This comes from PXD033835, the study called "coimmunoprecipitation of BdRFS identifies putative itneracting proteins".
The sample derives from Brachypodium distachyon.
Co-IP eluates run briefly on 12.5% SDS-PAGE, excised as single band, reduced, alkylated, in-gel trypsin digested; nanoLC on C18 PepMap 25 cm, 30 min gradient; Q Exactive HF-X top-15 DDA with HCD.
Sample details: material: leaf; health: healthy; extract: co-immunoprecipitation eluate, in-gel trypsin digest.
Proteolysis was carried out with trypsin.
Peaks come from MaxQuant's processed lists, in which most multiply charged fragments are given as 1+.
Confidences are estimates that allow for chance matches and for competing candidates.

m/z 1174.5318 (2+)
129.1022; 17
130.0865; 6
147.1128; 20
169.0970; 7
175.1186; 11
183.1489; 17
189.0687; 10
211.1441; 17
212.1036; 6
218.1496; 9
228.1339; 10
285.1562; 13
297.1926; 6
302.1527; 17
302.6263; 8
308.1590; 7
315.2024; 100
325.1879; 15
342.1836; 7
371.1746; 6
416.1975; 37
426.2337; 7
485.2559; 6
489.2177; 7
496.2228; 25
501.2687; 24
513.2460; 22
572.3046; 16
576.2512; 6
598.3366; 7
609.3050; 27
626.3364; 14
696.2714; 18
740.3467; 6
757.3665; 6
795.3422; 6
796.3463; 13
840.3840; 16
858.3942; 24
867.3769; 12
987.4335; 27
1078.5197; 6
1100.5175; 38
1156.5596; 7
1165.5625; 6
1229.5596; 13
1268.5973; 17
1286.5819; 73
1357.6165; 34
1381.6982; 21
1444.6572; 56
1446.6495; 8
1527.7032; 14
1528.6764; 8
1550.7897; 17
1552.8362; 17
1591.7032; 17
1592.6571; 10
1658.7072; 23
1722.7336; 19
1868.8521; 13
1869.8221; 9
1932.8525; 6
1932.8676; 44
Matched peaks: 147.1128 y1 +K, 218.1496 y2 +A, 315.2024 y3 +P, 501.2687 y5 +GE, 572.3046 y6 +A, 858.3942 y9 +S[+27.9949]GN, 987.4335 y10 +E, 1100.5175 y11 +L, 1229.5596 y12 +E, 1286.5819 y13 +G, 1357.6165 y14 +A, 1444.6572 y15 +S, 1591.7032 y16 +M[+15.9949], 796.3463 y16(2+), 1722.7336 y17 +M, 1932.8676 y19 +PI, 189.0687 b2 +MG, 302.1527 b3 +I, 416.1975 b4 +N, 513.2460 b5 +P, 626.3364 b6 +I, 757.3665 b7 +M, 129.1022 y1-H2O, 130.0865 y1-NH3, 297.1926 y3-H2O, 426.2337 y4-H2O, 840.3840 y9-H2O, 496.2228 b5-NH3, 609.3050 b6-NH3, 740.3467 b7-NH3, 485.2559 a5, 598.3366 a6, 169.0970 internal PA, 183.1489 internal PI-CO, 211.1441 internal PI, 212.1036 internal NP, 228.1339 internal IN, 285.1562 internal GIN, 325.1879 internal INP, 342.1836 internal PIM, 489.2177 internal PIMM[+15.9949], 576.2512 internal PIMM[+15.9949]S
First choice: MGINPIMM[+15.9949]SAGELES[+27.9949]GNAGEPAK
Probability: 85%
Runners-up: none in contention
Elemental formula: C96H158N26O36S3
Error: -0.2 ppm
Share of listed intensity explained: 78%
Order not shown by the fragments: M1-G2, S15-N17, G19-E20